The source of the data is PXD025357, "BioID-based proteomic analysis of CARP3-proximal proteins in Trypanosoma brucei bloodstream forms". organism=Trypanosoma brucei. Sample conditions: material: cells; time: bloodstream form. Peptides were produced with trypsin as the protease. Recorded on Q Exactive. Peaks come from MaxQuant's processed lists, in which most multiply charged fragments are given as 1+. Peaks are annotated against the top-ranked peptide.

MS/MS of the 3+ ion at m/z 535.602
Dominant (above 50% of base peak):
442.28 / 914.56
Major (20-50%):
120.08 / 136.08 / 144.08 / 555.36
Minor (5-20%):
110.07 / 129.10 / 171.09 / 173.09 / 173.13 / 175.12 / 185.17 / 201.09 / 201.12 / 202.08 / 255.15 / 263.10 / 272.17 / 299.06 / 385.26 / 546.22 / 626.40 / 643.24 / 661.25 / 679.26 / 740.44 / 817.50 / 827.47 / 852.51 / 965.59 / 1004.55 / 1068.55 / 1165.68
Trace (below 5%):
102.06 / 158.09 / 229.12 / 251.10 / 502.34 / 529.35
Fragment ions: {"a1": 102.06, "imm. F": 120.08, "y1-NH3": 158.09, "a2": 173.09, "y1": 175.12, "b2": 201.09, "int SN": 202.08, "y2-NH3": 255.15, "int FD": 263.10, "y2": 272.17, "y3": 385.26, "y4": 442.28, "b5-H2O": 546.22, "y5": 555.36, "y6": 626.40, "b6-H2O": 661.25, "b6": 679.26, "y7": 740.44, "y8": 827.47}
Plausible peptides:
  EAFDTDVSNALGLPR 0.99
Mods: none
Theoretical neutral mass: 1603.7842 Da
Cleavages seen: 10 of 14
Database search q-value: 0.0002
Protein: Flagellar attachment zone protein 1 conserved domain-containing protein (1F7.250, Q586D0)
Observed mass: 1603.784 Da